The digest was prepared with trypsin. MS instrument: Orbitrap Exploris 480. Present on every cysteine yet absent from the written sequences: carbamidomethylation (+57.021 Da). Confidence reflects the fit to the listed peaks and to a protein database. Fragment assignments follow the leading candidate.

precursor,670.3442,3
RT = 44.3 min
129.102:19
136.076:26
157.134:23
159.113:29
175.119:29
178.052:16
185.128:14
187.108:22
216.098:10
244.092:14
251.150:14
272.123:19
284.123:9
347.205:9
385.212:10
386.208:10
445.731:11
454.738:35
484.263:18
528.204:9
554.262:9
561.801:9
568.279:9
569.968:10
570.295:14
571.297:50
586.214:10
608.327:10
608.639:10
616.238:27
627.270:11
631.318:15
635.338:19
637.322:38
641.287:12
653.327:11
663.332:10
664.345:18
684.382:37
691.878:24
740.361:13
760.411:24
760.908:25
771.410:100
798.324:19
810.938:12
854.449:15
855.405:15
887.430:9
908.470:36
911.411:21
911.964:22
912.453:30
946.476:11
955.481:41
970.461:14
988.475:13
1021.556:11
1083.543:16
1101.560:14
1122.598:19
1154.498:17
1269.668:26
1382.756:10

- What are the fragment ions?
  175.119: y1
347.205: y3
484.263: y4
571.297: y5
684.382: y6
771.410: y7
386.208: y7^2+
908.470: y8
454.738: y8^2+
1021.556: y9
1122.598: y10
561.801: y10^2+
1269.668: y11
635.338: y11^2+
1382.756: y12
691.878: y12^2+
760.411: y13^2+
810.938: y14^2+
854.449: y15^2+
569.968: y15^3+
911.964: y16^2+
955.481: y17^2+
637.322: y17^3+
187.108: b2
627.270: b6
740.361: b7
887.430: b8
988.475: b9
1101.560: b10
663.332: b12^2+
554.262: y5-NH3
445.731: y8-H2O^2+
946.476: y17-H2O^2+
284.123: b3-H2O
970.461: b9-H2O
1083.543: b10-H2O
159.113: a2
664.345: parent-H2O^3+
251.150: HL internal
760.908: y13^2+ iso1

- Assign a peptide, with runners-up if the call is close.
  VSDSTHLFTLHSISHATR
Assignment confidence: firm, 99%